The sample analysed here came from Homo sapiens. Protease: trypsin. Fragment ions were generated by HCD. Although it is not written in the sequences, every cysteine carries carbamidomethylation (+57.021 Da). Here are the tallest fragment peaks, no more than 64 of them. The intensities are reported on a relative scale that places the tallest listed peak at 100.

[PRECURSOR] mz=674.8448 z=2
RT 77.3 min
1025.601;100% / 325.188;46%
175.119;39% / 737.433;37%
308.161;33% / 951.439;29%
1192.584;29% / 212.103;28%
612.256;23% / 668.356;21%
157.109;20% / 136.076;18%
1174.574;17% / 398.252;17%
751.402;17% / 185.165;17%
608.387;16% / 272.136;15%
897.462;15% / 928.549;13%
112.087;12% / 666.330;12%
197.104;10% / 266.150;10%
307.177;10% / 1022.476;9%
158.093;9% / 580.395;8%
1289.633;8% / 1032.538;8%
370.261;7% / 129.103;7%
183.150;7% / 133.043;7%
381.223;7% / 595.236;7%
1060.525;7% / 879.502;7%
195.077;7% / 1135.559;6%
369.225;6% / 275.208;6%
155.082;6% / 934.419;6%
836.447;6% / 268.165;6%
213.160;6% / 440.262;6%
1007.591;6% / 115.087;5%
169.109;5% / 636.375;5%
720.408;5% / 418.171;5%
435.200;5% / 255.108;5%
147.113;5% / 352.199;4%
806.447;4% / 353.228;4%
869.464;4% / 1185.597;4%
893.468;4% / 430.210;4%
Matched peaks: 175.119 -> y1 | 612.256 -> y4 | 951.439 -> y7 | 1022.476 -> y8 | 1135.559 -> y9 | 1192.584 -> y10 | 398.252 -> b4 | 608.387 -> b6 | 737.433 -> b7 | 897.462 -> b8 | 1060.525 -> b9 | 1174.574 -> b10 | 157.109 -> y1-H2O | 158.093 -> y1-NH3 | 272.136 -> y2-NH3 | 435.200 -> y3-NH3 | 595.236 -> y4-NH3 | 934.419 -> y7-NH3 | 197.104 -> b2-NH3 | 381.223 -> b4-NH3 | 720.408 -> b7-NH3 | 580.395 -> a6 | 869.464 -> a8 | 1032.538 -> a9 | 666.330 -> prec-NH3++ | 112.087 -> imm. R-NH3 | 133.043 -> imm. C(cam) | 136.076 -> imm. Y
Matches:
1. RGLAPIECYNR | 0.99
Chemical formula: C57H93N19O17S
Calculated monoisotopic mass: 1347.6718 Da
Error: +2.4 ppm
Share of listed intensity explained: 47%
Cleavages seen: 9 of 10
Organism: Homo sapiens
Measured neutral mass: 1347.675 Da